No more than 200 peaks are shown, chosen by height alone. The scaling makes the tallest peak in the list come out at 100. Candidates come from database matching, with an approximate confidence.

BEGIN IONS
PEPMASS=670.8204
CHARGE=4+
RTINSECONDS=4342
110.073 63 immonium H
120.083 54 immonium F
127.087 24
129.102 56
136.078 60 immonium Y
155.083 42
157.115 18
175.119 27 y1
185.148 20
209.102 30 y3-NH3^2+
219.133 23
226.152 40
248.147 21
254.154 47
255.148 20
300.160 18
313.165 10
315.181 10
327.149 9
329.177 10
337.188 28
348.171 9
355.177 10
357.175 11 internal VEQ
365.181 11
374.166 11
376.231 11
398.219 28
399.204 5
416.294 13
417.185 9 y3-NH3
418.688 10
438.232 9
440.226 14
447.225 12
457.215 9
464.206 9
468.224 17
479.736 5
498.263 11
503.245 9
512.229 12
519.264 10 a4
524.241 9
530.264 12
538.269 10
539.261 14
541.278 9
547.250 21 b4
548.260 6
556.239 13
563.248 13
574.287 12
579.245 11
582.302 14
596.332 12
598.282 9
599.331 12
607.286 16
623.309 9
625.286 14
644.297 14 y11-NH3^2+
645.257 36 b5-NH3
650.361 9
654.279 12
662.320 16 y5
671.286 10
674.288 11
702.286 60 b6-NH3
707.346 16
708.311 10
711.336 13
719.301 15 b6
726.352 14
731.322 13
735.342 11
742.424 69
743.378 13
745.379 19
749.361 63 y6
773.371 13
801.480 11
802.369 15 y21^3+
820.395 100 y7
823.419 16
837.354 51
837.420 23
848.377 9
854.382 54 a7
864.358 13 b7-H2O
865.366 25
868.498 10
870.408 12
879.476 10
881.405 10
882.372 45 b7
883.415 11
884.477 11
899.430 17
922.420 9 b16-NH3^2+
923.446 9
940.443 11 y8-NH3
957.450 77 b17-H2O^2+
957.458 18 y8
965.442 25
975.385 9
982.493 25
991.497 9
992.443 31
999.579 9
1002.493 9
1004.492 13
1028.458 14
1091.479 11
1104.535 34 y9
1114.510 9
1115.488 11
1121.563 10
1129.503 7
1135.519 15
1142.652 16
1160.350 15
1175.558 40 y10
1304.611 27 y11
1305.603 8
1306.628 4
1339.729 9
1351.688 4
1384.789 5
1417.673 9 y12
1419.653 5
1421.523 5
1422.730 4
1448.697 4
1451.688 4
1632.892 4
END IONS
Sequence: QFDRDGYQPGVLEAFHASVEQMR (prob. 99%)
Mods: none; Chemical formula: C117H174N34O37S; Explained intensity: 38%; Cleavages seen: 13 of 22; Organism: Corynebacterium glutamicum; Residues whose order the peaks leave open: Q1-F2, D3-R4, D5-G6, Q8-V11, V19-M22

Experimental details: Species of origin: Corynebacterium glutamicum ATCC 13032. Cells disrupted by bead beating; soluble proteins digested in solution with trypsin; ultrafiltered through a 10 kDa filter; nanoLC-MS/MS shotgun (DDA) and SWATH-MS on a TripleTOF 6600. Experimental condition: strain: ATCC 13032; genotype: wild type; material: cells; medium: glucose minimal medium; time: late exponential phase; treatment: regular iron; dose: 36 µM iron. The proteins had been digested by trypsin. The peptides were measured on TripleTOF 6600.